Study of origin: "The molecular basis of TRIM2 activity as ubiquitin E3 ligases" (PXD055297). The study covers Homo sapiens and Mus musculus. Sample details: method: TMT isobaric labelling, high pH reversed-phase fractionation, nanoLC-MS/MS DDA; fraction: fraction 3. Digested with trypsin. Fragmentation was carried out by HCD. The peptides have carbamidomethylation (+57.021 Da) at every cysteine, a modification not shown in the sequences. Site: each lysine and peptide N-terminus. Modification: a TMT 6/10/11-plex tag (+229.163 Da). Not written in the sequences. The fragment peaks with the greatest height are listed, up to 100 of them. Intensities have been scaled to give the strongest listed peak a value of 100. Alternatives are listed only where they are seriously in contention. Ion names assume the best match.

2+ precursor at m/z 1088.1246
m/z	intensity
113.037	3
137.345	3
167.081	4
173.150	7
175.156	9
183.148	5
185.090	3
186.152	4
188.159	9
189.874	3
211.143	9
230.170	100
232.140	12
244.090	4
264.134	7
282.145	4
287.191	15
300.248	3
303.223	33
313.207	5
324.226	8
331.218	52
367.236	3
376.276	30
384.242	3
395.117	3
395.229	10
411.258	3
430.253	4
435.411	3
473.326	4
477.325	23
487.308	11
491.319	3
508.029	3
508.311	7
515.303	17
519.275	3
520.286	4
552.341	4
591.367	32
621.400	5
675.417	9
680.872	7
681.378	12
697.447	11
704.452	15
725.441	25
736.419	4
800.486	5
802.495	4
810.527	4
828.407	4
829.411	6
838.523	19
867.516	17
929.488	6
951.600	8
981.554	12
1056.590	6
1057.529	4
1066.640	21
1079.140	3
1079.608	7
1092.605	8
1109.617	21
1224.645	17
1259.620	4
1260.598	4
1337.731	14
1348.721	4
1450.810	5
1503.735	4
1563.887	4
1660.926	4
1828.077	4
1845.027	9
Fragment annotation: 376.276 (y1 +K) | 477.325 (y2 +T) | 591.367 (y3 +N) | 704.452 (y4 +I) | 867.516 (y5 +Y) | 981.554 (y6 +N) | 1109.617 (y7 +Q) | 1224.645 (y8 +D) | 1337.731 (y9 +L) | 1450.810 (y10 +I) | 1563.887 (y11 +L) | 1845.027 (y14 +PSP) | 331.218 (b1 +T) | 515.303 (b3 +PS) | 725.441 (b5 +PL) | 838.523 (b6 +I) | 951.600 (b7 +L) | 1066.640 (b8 +D) | 303.223 (a1) | 487.308 (a3) | 697.447 (a5) | 810.527 (a6) | 1079.608 (precursor-NH3++) | 167.081 (internal PS-H2O) | 183.148 (internal PL-CO) | 185.090 (internal PS) | 211.143 (internal PL) | 264.134 (internal PSP-H2O) | 282.145 (internal PSP) | 324.226 (internal PLI) | 395.229 (internal PSPL) | 411.258 (internal SPLI) | 508.311 (internal PSPLI) | 552.341 (internal PLILD) | 621.400 (internal PSPLIL) | 230.170 (cleaved tag)
Plausible peptides:
1. TPSPLILDQNYINTK, 99%
Mods: only the fixed ones | Elemental formula: C93[13C]8H165N21[15N]2O29 | Monoisotopic mass: 2174.2353 Da | Precursor error: -0.3 ppm | Intensity explained: 73% | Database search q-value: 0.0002 | Stretches of unproven order: P2-S3